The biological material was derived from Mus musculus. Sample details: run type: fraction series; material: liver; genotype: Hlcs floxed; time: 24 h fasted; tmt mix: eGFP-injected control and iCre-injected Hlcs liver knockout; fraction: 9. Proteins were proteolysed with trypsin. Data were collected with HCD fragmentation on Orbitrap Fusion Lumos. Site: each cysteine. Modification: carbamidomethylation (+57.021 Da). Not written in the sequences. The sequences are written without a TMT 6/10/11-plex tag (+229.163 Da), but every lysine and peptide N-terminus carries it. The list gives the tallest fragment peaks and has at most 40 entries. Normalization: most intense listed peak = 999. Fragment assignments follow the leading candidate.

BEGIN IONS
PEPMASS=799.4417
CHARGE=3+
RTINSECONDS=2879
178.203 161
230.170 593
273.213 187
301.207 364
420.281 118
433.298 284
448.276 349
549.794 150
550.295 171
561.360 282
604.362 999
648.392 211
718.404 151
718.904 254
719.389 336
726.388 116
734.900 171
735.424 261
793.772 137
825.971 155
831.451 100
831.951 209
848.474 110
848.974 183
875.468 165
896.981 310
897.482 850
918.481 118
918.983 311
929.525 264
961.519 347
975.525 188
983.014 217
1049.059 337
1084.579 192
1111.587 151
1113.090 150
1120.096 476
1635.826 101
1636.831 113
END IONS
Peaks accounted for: {"y2 +GK": 433.30, "y4 +GN": 604.36, "y5 +N(deam)": 719.39, "y7 +PI": 929.53, "y11^2": 718.40, "y13^2 +PE": 831.45, "y15^2 +SS": 918.48, "b1 +A": 301.21, "b2 +F": 448.28, "b3 +L": 561.36, "b4 +S": 648.39, "b5 +S": 735.42, "b7 +PE": 961.52, "b8^2 +H": 549.79, "b14^2": 896.98, "a1": 273.21, "a2": 420.28, "precursor-NH3^3": 793.77, "cleaved tag": 230.17, "b8^2 iso1": 550.30, "y11^2 iso1": 718.90}
First choice: AFLSSPEHVNRPIN(deam)GNGK
Match confidence: confident, 99%
Could also be: none
PTMs: deamidation on N14 | Elemental formula: C100[13C]8H172N28[15N]2O31 | Calculated mass: 2395.3014 Da | Precursor mass error: +0.8 ppm | Explained intensity: 58% | Cleavages seen: 11 of 17 | Neutral mass: 2395.303 Da